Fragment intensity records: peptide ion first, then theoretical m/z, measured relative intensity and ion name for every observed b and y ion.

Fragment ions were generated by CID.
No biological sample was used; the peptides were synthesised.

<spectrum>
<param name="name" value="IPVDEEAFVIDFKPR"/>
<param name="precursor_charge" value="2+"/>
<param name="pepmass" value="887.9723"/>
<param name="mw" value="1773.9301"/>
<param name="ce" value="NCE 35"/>
<peakList>
  <peak x="272.172" I="7" ann="y2+"/>
  <peak x="310.213" I="1" ann="b3+"/>
  <peak x="400.267" I="9" ann="y3+"/>
  <peak x="425.239" I="7" ann="b4+"/>
  <peak x="511.295" I="1" ann="y8++"/>
  <peak x="547.335" I="98" ann="y4+"/>
  <peak x="554.282" I="6" ann="b5+"/>
  <peak x="611.335" I="2" ann="y10++"/>
  <peak x="662.362" I="41" ann="y5+"/>
  <peak x="675.856" I="10" ann="y11++"/>
  <peak x="683.325" I="11" ann="b6+"/>
  <peak x="733.370" I="15" ann="y12++"/>
  <peak x="752.390" I="1" ann="b13++"/>
  <peak x="754.362" I="9" ann="b7+"/>
  <peak x="775.446" I="45" ann="y6+"/>
  <peak x="782.904" I="12" ann="y13++"/>
  <peak x="831.430" I="100" ann="y14++"/>
  <peak x="874.515" I="39" ann="y7+"/>
  <peak x="901.430" I="7" ann="b8+"/>
  <peak x="1000.499" I="23" ann="b9+"/>
  <peak x="1021.583" I="41" ann="y8+"/>
  <peak x="1092.620" I="36" ann="y9+"/>
  <peak x="1113.583" I="10" ann="b10+"/>
  <peak x="1221.663" I="21" ann="y10+"/>
  <peak x="1228.610" I="37" ann="b11+"/>
  <peak x="1350.705" I="14" ann="y11+"/>
  <peak x="1375.678" I="4" ann="b12+"/>
  <peak x="1465.732" I="14" ann="y12+"/>
  <peak x="1503.773" I="4" ann="b13+"/>
  <peak x="1564.801" I="9" ann="y13+"/>
  <peak x="1600.826" I="1" ann="b14+"/>
  <peak x="1661.853" I="1" ann="y14+"/>
</peakList>
</spectrum>

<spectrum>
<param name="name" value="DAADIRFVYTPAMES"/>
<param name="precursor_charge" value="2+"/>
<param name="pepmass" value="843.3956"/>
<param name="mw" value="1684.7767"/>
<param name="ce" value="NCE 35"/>
<peakList>
  <peak x="258.108" I="1" ann="b3+"/>
  <peak x="366.133" I="4" ann="y3+"/>
  <peak x="373.135" I="2" ann="b4+"/>
  <peak x="395.198" I="1" ann="b7++"/>
  <peak x="437.170" I="1" ann="y4+"/>
  <peak x="486.219" I="3" ann="b5+"/>
  <peak x="526.264" I="1" ann="b9++"/>
  <peak x="534.223" I="66" ann="y5+"/>
  <peak x="576.788" I="2" ann="b10++"/>
  <peak x="625.314" I="5" ann="b11++"/>
  <peak x="635.271" I="40" ann="y6+"/>
  <peak x="642.321" I="6" ann="b6+"/>
  <peak x="657.332" I="1" ann="y11++"/>
  <peak x="660.833" I="8" ann="b12++"/>
  <peak x="714.845" I="1" ann="y12++"/>
  <peak x="726.353" I="16" ann="b13++"/>
  <peak x="750.364" I="3" ann="y13++"/>
  <peak x="785.882" I="3" ann="y14++"/>
  <peak x="789.389" I="4" ann="b7+"/>
  <peak x="790.874" I="55" ann="b14++"/>
  <peak x="798.334" I="23" ann="y7+"/>
  <peak x="888.457" I="38" ann="b8+"/>
  <peak x="897.402" I="2" ann="y8+"/>
  <peak x="1044.471" I="4" ann="y9+"/>
  <peak x="1051.521" I="58" ann="b9+"/>
  <peak x="1152.568" I="100" ann="b10+"/>
  <peak x="1200.572" I="4" ann="y10+"/>
  <peak x="1249.621" I="1" ann="b11+"/>
  <peak x="1313.656" I="1" ann="y11+"/>
  <peak x="1320.658" I="7" ann="b12+"/>
  <peak x="1428.683" I="1" ann="y12+"/>
  <peak x="1451.699" I="7" ann="b13+"/>
</peakList>
</spectrum>

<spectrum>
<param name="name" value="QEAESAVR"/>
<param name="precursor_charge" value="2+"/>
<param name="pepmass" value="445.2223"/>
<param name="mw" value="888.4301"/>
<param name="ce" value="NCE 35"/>
<peakList>
  <peak x="175.119" I="33" ann="y1+"/>
  <peak x="258.108" I="9" ann="b2+"/>
  <peak x="274.187" I="22" ann="y2+"/>
  <peak x="281.153" I="2" ann="y5++"/>
  <peak x="316.672" I="19" ann="y6++"/>
  <peak x="329.146" I="8" ann="b3+"/>
  <peak x="345.224" I="40" ann="y3+"/>
  <peak x="381.193" I="6" ann="y7++"/>
  <peak x="432.257" I="100" ann="y4+"/>
  <peak x="458.188" I="1" ann="b4+"/>
  <peak x="545.220" I="7" ann="b5+"/>
  <peak x="561.299" I="17" ann="y5+"/>
  <peak x="616.257" I="6" ann="b6+"/>
  <peak x="632.336" I="21" ann="y6+"/>
  <peak x="715.326" I="6" ann="b7+"/>
  <peak x="761.379" I="4" ann="y7+"/>
</peakList>
</spectrum>

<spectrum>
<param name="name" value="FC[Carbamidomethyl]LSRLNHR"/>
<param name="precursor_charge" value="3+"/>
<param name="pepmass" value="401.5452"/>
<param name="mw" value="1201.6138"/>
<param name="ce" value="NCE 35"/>
<peakList>
  <peak x="156.593" I="1" ann="y2++"/>
  <peak x="175.119" I="13" ann="y1+"/>
  <peak x="270.156" I="3" ann="y4++"/>
  <peak x="308.106" I="23" ann="b2+"/>
  <peak x="312.178" I="1" ann="y2+"/>
  <peak x="332.665" I="2" ann="b5++"/>
  <peak x="348.207" I="3" ann="y5++"/>
  <peak x="389.207" I="2" ann="b6++"/>
  <peak x="391.723" I="34" ann="y6++"/>
  <peak x="421.190" I="3" ann="b3+"/>
  <peak x="426.221" I="2" ann="y3+"/>
  <peak x="446.229" I="33" ann="b7++"/>
  <peak x="448.265" I="100" ann="y7++"/>
  <peak x="514.758" I="4" ann="b8++"/>
  <peak x="528.280" I="50" ann="y8++"/>
  <peak x="539.305" I="1" ann="y4+"/>
  <peak x="664.324" I="1" ann="b5+"/>
  <peak x="891.451" I="1" ann="b7+"/>
  <peak x="895.522" I="1" ann="y7+"/>
</peakList>
</spectrum>

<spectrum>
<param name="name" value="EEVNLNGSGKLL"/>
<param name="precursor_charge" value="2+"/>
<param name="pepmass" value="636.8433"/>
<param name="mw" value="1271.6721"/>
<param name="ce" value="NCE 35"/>
<peakList>
  <peak x="245.186" I="31" ann="y2+"/>
  <peak x="259.092" I="6" ann="b2+"/>
  <peak x="344.703" I="2" ann="y7++"/>
  <peak x="358.161" I="11" ann="b3+"/>
  <peak x="373.281" I="10" ann="y3+"/>
  <peak x="401.245" I="12" ann="y8++"/>
  <peak x="430.302" I="20" ann="y4+"/>
  <peak x="458.267" I="18" ann="y9++"/>
  <peak x="472.204" I="6" ann="b4+"/>
  <peak x="514.754" I="38" ann="b10++"/>
  <peak x="517.334" I="20" ann="y5+"/>
  <peak x="571.296" I="100" ann="b11++"/>
  <peak x="572.322" I="6" ann="y11++"/>
  <peak x="574.356" I="35" ann="y6+"/>
  <peak x="585.288" I="14" ann="b5+"/>
  <peak x="688.399" I="52" ann="y7+"/>
  <peak x="699.331" I="4" ann="b6+"/>
  <peak x="756.352" I="4" ann="b7+"/>
  <peak x="801.483" I="16" ann="y8+"/>
  <peak x="843.384" I="7" ann="b8+"/>
  <peak x="900.406" I="4" ann="b9+"/>
  <peak x="915.526" I="29" ann="y9+"/>
  <peak x="1014.594" I="12" ann="y10+"/>
  <peak x="1028.501" I="37" ann="b10+"/>
  <peak x="1141.585" I="3" ann="b11+"/>
</peakList>
</spectrum>

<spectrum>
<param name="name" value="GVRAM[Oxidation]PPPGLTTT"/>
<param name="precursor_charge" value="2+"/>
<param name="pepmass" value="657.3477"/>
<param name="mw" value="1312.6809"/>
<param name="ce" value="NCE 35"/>
<peakList>
  <peak x="221.113" I="4" ann="y2+"/>
  <peak x="313.198" I="2" ann="b3+"/>
  <peak x="322.161" I="4" ann="y3+"/>
  <peak x="363.192" I="1" ann="b7++"/>
  <peak x="384.235" I="1" ann="b4+"/>
  <peak x="411.718" I="1" ann="b8++"/>
  <peak x="435.245" I="1" ann="y4+"/>
  <peak x="440.229" I="2" ann="b9++"/>
  <peak x="492.266" I="1" ann="y5+"/>
  <peak x="496.771" I="12" ann="b10++"/>
  <peak x="531.271" I="71" ann="b5+"/>
  <peak x="547.295" I="46" ann="b11++"/>
  <peak x="589.319" I="100" ann="y6+"/>
  <peak x="597.819" I="69" ann="b12++"/>
  <peak x="628.324" I="8" ann="b6+"/>
  <peak x="686.372" I="5" ann="y7+"/>
  <peak x="725.376" I="4" ann="b7+"/>
  <peak x="783.425" I="65" ann="y8+"/>
  <peak x="822.429" I="1" ann="b8+"/>
  <peak x="879.451" I="6" ann="b9+"/>
  <peak x="930.460" I="1" ann="y9+"/>
  <peak x="992.535" I="35" ann="b10+"/>
  <peak x="1001.497" I="2" ann="y10+"/>
  <peak x="1093.582" I="23" ann="b11+"/>
  <peak x="1157.598" I="1" ann="y11+"/>
  <peak x="1194.630" I="1" ann="b12+"/>
  <peak x="1256.667" I="1" ann="y12+"/>
</peakList>
</spectrum>

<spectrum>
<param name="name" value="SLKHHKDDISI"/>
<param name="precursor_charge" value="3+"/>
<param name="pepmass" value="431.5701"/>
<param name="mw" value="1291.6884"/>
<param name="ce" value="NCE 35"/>
<peakList>
  <peak x="132.102" I="8" ann="y1+"/>
  <peak x="165.113" I="1" ann="b3++"/>
  <peak x="201.123" I="5" ann="b2+"/>
  <peak x="219.134" I="14" ann="y2+"/>
  <peak x="233.642" I="1" ann="b4++"/>
  <peak x="302.172" I="1" ann="b5++"/>
  <peak x="329.218" I="1" ann="b3+"/>
  <peak x="332.218" I="1" ann="y3+"/>
  <peak x="345.687" I="1" ann="y6++"/>
  <peak x="366.219" I="3" ann="b6++"/>
  <peak x="414.217" I="11" ann="y7++"/>
  <peak x="423.733" I="1" ann="b7++"/>
  <peak x="447.245" I="1" ann="y4+"/>
  <peak x="466.277" I="2" ann="b4+"/>
  <peak x="481.246" I="18" ann="b8++"/>
  <peak x="482.746" I="6" ann="y8++"/>
  <peak x="537.788" I="94" ann="b9++"/>
  <peak x="546.793" I="17" ann="y9++"/>
  <peak x="562.272" I="1" ann="y5+"/>
  <peak x="581.304" I="100" ann="b10++"/>
  <peak x="603.336" I="4" ann="y10++"/>
  <peak x="603.336" I="4" ann="b5+"/>
  <peak x="690.367" I="1" ann="y6+"/>
  <peak x="731.431" I="1" ann="b6+"/>
  <peak x="827.426" I="1" ann="y7+"/>
  <peak x="846.458" I="1" ann="b7+"/>
  <peak x="961.485" I="1" ann="b8+"/>
  <peak x="964.485" I="1" ann="y8+"/>
  <peak x="1074.569" I="1" ann="b9+"/>
</peakList>
</spectrum>

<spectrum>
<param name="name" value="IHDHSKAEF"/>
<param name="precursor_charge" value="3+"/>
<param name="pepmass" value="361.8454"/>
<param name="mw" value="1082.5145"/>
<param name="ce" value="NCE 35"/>
<peakList>
  <peak x="126.079" I="1" ann="b2++"/>
  <peak x="166.086" I="46" ann="y1+"/>
  <peak x="183.592" I="1" ann="b3++"/>
  <peak x="247.634" I="1" ann="y4++"/>
  <peak x="251.150" I="15" ann="b2+"/>
  <peak x="252.122" I="35" ann="b4++"/>
  <peak x="291.150" I="6" ann="y5++"/>
  <peak x="295.638" I="3" ann="b5++"/>
  <peak x="366.166" I="3" ann="y3+"/>
  <peak x="366.177" I="3" ann="b3+"/>
  <peak x="395.204" I="6" ann="b7++"/>
  <peak x="417.193" I="33" ann="y7++"/>
  <peak x="459.725" I="76" ann="b8++"/>
  <peak x="485.723" I="100" ann="y8++"/>
  <peak x="494.261" I="3" ann="y4+"/>
  <peak x="503.236" I="5" ann="b4+"/>
  <peak x="581.293" I="20" ann="y5+"/>
  <peak x="590.268" I="1" ann="b5+"/>
  <peak x="718.352" I="4" ann="y6+"/>
  <peak x="718.363" I="4" ann="b6+"/>
</peakList>
</spectrum>

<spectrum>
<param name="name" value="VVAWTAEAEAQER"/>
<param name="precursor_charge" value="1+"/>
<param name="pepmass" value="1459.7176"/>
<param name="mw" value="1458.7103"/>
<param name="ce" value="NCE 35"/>
<peakList>
  <peak x="503.257" I="65" ann="y4+"/>
  <peak x="557.308" I="1" ann="b5+"/>
  <peak x="628.345" I="3" ann="b6+"/>
  <peak x="632.300" I="3" ann="y5+"/>
  <peak x="703.337" I="100" ann="y6+"/>
  <peak x="757.388" I="9" ann="b7+"/>
  <peak x="828.425" I="12" ann="b8+"/>
  <peak x="832.380" I="11" ann="y7+"/>
  <peak x="903.417" I="17" ann="y8+"/>
  <peak x="957.468" I="7" ann="b9+"/>
  <peak x="1004.464" I="7" ann="y9+"/>
  <peak x="1028.505" I="4" ann="b10+"/>
  <peak x="1156.563" I="3" ann="b11+"/>
  <peak x="1190.544" I="25" ann="y10+"/>
  <peak x="1261.581" I="21" ann="y11+"/>
  <peak x="1285.606" I="14" ann="b12+"/>
  <peak x="1360.649" I="3" ann="y12+"/>
</peakList>
</spectrum>

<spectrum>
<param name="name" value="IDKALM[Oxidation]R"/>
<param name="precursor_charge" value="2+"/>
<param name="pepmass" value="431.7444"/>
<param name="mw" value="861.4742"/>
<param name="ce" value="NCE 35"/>
<peakList>
  <peak x="175.119" I="14" ann="y1+"/>
  <peak x="229.118" I="12" ann="b2+"/>
  <peak x="253.641" I="3" ann="y4++"/>
  <peak x="271.171" I="1" ann="b5++"/>
  <peak x="317.689" I="100" ann="y5++"/>
  <peak x="322.154" I="17" ann="y2+"/>
  <peak x="344.689" I="5" ann="b6++"/>
  <peak x="357.213" I="13" ann="b3+"/>
  <peak x="375.202" I="66" ann="y6++"/>
  <peak x="428.250" I="2" ann="b4+"/>
  <peak x="435.238" I="5" ann="y3+"/>
  <peak x="506.276" I="60" ann="y4+"/>
  <peak x="541.334" I="6" ann="b5+"/>
  <peak x="634.370" I="46" ann="y5+"/>
  <peak x="688.370" I="5" ann="b6+"/>
  <peak x="749.397" I="15" ann="y6+"/>
</peakList>
</spectrum>

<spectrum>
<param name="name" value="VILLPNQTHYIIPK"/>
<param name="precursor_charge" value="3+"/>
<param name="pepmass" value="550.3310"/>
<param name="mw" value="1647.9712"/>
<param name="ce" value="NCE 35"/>
<peakList>
  <peak x="179.128" I="1" ann="y3++"/>
  <peak x="213.160" I="6" ann="b2+"/>
  <peak x="244.166" I="1" ann="y2+"/>
  <peak x="326.244" I="3" ann="b3+"/>
  <peak x="357.250" I="1" ann="y3+"/>
  <peak x="385.732" I="1" ann="y6++"/>
  <peak x="436.255" I="1" ann="y7++"/>
  <peak x="439.328" I="3" ann="b4+"/>
  <peak x="470.334" I="1" ann="y4+"/>
  <peak x="500.285" I="1" ann="y8++"/>
  <peak x="508.798" I="1" ann="b9++"/>
  <peak x="536.381" I="1" ann="b5+"/>
  <peak x="557.306" I="1" ann="y9++"/>
  <peak x="605.833" I="25" ann="y10++"/>
  <peak x="633.397" I="1" ann="y5+"/>
  <peak x="646.872" I="1" ann="b11++"/>
  <peak x="650.424" I="1" ann="b6+"/>
  <peak x="662.375" I="13" ann="y11++"/>
  <peak x="703.414" I="1" ann="b12++"/>
  <peak x="718.917" I="100" ann="y12++"/>
  <peak x="770.456" I="1" ann="y6+"/>
  <peak x="775.459" I="2" ann="y13++"/>
  <peak x="778.482" I="1" ann="b7+"/>
  <peak x="871.504" I="1" ann="y7+"/>
  <peak x="879.530" I="1" ann="b8+"/>
  <peak x="999.562" I="1" ann="y8+"/>
  <peak x="1113.605" I="1" ann="y9+"/>
  <peak x="1210.658" I="1" ann="y10+"/>
  <peak x="1292.736" I="1" ann="b11+"/>
</peakList>
</spectrum>